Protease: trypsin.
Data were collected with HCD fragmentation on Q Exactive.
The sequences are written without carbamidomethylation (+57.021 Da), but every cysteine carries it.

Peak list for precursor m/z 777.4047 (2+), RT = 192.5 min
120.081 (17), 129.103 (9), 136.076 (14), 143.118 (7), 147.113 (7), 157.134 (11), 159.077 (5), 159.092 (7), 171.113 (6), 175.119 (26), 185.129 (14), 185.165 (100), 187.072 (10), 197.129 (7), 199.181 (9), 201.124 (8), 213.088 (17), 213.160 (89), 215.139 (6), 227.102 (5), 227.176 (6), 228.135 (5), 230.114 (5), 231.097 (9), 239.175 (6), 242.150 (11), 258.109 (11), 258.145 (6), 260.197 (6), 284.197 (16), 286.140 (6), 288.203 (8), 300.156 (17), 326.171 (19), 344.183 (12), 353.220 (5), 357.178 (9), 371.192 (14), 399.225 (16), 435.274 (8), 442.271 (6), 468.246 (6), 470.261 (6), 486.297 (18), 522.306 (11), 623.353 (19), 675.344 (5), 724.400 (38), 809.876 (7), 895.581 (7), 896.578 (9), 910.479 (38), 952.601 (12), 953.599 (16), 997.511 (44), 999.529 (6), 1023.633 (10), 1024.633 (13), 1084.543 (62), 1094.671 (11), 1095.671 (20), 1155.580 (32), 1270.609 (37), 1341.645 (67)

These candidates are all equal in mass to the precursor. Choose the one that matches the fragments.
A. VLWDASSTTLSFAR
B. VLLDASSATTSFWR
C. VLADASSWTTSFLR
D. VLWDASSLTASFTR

The answer is C. Matching the b and y ions to the spectrum gives 4 for A, 3 for B, 16 for C and 4 for D.

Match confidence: confident
Labelled peaks:
120.081: imm(F)
157.134: int LA-CO
159.077: int AS
159.092: imm(W)
175.119: y1
185.129: int LA
185.165: a2
187.072: int AD
213.160: b2
258.109: int ADA
284.197: b3
288.203: y2
300.156: int LAD
371.192: int LADA
399.225: b4
435.274: y3
470.261: b5
522.306: y4
623.353: y5
724.400: y6
910.479: y7
997.511: y8
1084.543: y9
1155.580: y10
1270.609: y11
1341.645: y12